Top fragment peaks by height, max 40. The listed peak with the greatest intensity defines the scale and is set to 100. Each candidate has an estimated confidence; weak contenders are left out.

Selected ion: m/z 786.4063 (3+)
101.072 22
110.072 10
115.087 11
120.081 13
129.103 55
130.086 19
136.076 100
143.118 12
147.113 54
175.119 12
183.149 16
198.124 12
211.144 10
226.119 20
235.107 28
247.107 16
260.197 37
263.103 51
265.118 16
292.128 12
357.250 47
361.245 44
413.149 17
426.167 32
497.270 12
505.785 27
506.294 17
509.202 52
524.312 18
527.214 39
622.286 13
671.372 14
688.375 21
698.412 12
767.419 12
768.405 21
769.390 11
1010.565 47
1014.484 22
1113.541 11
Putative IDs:
1. GLQNTGKDAEVYAPQSGPNGLIK (90%)
Elemental formula: C102H165N29O35; Calculated monoisotopic mass: 2356.2023 Da; Bond coverage: 5 of 22; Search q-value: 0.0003; Taxon: Neurospora crassa; Order not fixed by the main ion series: G1-E10, V11-A13, P14-S16, G17-L21
Fragment assignments: 101.072 -> imm Q, 129.103 -> y(1)-18, 130.086 -> y(1)-17, 136.076 -> imm Y, 143.118 -> a(2), 147.113 -> y(1), 260.197 -> y(2), 497.270 -> y(10)-17^2, 505.785 -> y(10)^2, 698.412 -> y(7), 1010.565 -> y(10), 1014.484 -> b(10)

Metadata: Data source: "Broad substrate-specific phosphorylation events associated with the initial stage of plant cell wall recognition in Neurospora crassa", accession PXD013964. The sample was prepared from Neurospora crassa. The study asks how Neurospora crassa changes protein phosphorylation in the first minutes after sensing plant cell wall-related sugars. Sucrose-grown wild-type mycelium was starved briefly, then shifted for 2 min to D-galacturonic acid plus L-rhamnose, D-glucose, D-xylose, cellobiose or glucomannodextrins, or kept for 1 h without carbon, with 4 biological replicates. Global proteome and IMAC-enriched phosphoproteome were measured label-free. Sample details: strain: FGSC 2489; genotype: wild type; medium: Vogel's salts, pre-grown on 2% sucrose; treatment: D-galacturonic acid + L-rhamnose; dose: 1 mM each; time: 2 minute. Proteins were digested with trypsin. For these measurements the instrument was Q Exactive.